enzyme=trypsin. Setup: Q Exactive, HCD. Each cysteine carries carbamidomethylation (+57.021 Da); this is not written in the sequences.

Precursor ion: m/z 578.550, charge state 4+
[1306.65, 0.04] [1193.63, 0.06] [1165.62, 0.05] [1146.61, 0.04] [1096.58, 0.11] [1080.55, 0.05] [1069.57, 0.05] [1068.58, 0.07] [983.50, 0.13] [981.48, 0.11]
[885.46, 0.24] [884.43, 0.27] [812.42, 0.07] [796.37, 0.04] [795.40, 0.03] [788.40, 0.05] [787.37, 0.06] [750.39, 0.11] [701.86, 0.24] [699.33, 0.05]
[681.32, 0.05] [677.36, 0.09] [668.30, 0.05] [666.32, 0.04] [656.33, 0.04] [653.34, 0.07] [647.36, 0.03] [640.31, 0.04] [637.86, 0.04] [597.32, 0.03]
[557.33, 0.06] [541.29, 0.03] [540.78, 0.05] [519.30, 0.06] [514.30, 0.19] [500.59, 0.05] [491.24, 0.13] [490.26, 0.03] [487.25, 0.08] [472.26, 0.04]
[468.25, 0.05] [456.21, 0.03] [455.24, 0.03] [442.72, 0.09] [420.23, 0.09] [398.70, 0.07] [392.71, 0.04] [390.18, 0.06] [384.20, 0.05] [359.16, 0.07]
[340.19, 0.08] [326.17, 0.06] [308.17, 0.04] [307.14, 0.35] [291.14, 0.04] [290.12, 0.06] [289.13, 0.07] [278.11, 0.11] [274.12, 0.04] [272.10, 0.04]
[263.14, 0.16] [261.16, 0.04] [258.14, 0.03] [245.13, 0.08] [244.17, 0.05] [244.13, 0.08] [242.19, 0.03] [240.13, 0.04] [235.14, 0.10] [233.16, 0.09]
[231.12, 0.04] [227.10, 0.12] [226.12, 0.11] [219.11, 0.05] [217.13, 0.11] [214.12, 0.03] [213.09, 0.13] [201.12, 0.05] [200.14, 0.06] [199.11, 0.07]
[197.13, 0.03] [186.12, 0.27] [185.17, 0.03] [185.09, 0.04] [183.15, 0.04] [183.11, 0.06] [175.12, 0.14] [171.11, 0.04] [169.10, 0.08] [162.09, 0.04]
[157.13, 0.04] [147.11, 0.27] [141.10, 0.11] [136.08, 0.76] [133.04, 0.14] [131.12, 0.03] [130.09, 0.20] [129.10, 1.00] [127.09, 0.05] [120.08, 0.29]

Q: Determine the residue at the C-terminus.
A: Residue: lysine (K).

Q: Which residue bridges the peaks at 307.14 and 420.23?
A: Taking the difference yields 113.09, in agreement with leucine or isoleucine (L/I), residue mass 113.08.

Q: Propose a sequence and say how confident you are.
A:
- KDDKPDLPPFARPEADVLCK - 99%

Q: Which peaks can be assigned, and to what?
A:
m/z 129.10: y1-H2O
m/z 307.14: y2
m/z 120.08: imm. F
m/z 147.11: y1
m/z 701.86: y12^2
m/z 130.09: y1-NH3
m/z 133.04: imm. C(cam)
m/z 227.10: b2-NH3
m/z 750.39: y13^2
m/z 226.12: b2-H2O
m/z 420.23: y3
m/z 487.25: b4
m/z 244.13: b2
m/z 359.16: b3
m/z 812.42: b7
m/z 653.34: y11^2
m/z 289.13: y2-H2O
m/z 326.17: PDL internal
m/z 519.30: y4
m/z 290.12: y2-NH3
m/z 468.25: y12^3
m/z 500.59: y13^3
m/z 699.33: b6
m/z 681.32: b6-H2O
m/z 455.24: b8^2
m/z 456.21: DDKP internal
m/z 795.40: b14-NH3^2

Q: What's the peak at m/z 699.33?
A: The peak at m/z 699.33 is assigned to b6, which represents the first 6 residues (KDDKPD), charge 1+.

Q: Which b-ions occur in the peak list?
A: b2, b3, b4, b6, b7 and b8.

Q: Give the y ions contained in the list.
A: y1, y2, y3, y4, y11, y12 and y13.